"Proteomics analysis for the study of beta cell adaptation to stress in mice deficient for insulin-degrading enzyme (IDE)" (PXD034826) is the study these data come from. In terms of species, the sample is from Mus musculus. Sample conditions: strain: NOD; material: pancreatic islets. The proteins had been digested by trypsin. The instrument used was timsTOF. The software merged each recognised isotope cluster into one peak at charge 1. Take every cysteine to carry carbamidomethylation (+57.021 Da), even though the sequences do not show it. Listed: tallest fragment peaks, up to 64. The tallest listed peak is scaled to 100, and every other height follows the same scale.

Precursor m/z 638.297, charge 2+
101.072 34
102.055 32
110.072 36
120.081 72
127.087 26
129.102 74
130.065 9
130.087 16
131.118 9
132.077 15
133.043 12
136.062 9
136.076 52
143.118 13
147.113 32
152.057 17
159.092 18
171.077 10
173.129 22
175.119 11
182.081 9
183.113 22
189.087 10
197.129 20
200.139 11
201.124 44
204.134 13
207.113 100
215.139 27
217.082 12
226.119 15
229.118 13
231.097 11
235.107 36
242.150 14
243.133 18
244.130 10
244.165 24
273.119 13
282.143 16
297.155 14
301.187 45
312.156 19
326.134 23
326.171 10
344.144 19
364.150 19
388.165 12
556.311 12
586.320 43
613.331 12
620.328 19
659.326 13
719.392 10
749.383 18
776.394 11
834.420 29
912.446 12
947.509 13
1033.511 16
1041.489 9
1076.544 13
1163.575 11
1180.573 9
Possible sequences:
1. SFEYYPSTPGK: very strong, 99%
Molecular formula: C60H82N12O19 | Theoretical neutral mass: 1274.5819 Da | Backbone bonds with an ion: 7 of 10 | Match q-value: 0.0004 | Source protein: Filamin-B (Flnb, Q80X90) | Taxon: Mus musculus | Order not shown by the fragments: S1-F2, P6-T8
Labelled peaks:
y1: 147.113
y2: 204.134
y3: 301.187
y6: 586.320
y7: 749.383
y8: 912.446
y9: 1041.489
b2: 235.107
b3: 364.150
y1-H2O: 129.102
y1-NH3: 130.087
a2: 207.113
imm. E: 102.055
imm. F: 120.081
imm. Y: 136.076